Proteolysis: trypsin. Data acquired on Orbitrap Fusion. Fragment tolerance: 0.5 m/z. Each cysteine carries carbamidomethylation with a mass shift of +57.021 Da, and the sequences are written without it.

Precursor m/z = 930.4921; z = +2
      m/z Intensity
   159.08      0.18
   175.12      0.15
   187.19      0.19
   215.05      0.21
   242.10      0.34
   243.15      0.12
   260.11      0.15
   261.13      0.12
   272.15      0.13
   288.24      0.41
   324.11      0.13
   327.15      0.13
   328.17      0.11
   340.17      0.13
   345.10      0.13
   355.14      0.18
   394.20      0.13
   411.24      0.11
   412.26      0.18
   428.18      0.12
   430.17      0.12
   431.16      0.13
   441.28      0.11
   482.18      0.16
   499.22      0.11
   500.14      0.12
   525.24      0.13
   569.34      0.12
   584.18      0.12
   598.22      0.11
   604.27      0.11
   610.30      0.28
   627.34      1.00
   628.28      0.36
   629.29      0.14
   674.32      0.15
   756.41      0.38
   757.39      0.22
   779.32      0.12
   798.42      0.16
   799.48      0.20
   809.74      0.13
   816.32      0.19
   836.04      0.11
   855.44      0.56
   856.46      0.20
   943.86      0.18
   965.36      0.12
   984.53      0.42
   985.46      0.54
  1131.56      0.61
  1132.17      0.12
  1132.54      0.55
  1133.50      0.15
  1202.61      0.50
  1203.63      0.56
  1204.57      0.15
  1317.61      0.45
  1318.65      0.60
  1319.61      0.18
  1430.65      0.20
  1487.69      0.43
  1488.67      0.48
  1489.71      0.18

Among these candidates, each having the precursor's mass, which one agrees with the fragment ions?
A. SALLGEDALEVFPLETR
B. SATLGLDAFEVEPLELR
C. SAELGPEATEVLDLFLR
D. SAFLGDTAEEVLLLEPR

B. b and y ions matched: 4 for A, 14 for B, 5 for C and 4 for D.

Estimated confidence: secure
Peak identities:
159.08  b2
175.12  y1
242.10  b3-H2O
260.11  b3
288.24  y2
345.10  a4
355.14  b4-H2O
412.26  b5-H2O
430.17  b5
525.24  b6-H2O
610.30  y5-NH3
627.34  y5
628.28  y5 isotope
756.41  y6
757.39  y6 isotope
855.44  y7
856.46  y7 isotope
984.53  y8
1131.56  y9
1202.61  y10
1317.61  y11
1430.65  y12
1487.69  y13
1488.67  y13 isotope